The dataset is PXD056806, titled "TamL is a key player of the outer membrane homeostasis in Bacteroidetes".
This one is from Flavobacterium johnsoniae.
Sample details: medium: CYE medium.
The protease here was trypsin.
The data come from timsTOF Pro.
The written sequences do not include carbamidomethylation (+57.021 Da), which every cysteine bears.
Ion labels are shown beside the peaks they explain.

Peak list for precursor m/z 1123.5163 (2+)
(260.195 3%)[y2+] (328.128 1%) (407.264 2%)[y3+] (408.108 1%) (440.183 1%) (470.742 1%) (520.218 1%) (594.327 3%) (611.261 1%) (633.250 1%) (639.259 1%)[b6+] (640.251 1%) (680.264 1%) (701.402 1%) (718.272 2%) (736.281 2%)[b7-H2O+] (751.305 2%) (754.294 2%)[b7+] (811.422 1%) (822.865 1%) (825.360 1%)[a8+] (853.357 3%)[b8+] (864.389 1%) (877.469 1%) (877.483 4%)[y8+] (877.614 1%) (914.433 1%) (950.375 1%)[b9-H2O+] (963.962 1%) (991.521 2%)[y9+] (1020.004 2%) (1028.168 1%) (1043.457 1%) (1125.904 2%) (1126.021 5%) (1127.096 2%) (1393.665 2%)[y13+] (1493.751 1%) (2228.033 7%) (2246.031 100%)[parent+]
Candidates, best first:
* TGYETSDVDGVMNGNIDAFLK 90%
PTMs: none
Molecular formula: C96H148N24O36S
Theoretical neutral mass: 2245.0209 Da
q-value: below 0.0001
Measured neutral mass: 2245.018 Da
Order not fixed by the main ion series: T1-S6, D9-M12, G14-A18, L20-K21